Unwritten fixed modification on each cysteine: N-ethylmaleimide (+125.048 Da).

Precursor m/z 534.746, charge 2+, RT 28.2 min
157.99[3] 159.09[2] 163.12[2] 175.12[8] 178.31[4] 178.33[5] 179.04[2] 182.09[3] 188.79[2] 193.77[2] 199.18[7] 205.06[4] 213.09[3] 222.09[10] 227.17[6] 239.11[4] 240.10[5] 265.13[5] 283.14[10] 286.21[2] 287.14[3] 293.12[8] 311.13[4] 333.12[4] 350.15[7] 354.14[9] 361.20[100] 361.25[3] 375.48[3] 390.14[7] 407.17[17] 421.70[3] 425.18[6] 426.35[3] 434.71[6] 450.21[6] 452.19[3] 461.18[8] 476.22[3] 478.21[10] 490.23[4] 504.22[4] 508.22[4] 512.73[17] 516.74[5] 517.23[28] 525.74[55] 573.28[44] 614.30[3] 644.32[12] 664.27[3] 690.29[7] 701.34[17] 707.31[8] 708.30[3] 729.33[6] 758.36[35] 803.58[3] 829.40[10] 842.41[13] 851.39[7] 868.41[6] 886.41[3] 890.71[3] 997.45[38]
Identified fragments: 159.09 is imm W, 175.12 is y1, 213.09 is internal PD, 222.09 is b3-H2O, 240.10 is b3, 283.14 is a4, 293.12 is b4-H2O, 311.13 is b4, 350.15 is b5-H2O, 361.20 is y2, 407.17 is b6-H2O, 425.18 is b6, 434.71 is y9-H2O++, 476.22 is y3, 478.21 is b7-H2O, 490.23 is y10-H2O++, 525.74 is p-H2O++, 573.28 is y4, 644.32 is y5, 690.29 is b9-H2O, 701.34 is y6, 708.30 is b9, 758.36 is y7, 829.40 is y8, 868.41 is y9-H2O, 886.41 is y9, 997.45 is y10
Likeliest peptide: AQ[Ammonia-loss]GAGGAPDWR, 70%

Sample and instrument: Organisms in this study: Yarrowia lipolytica and Rhodotorula toruloides. Experimental condition: strain: IFO0880; material: cells; method: label-free data-dependent acquisition, Orbitrap Fusion Lumos. Protease: trypsin. Acquired with HCD fragmentation.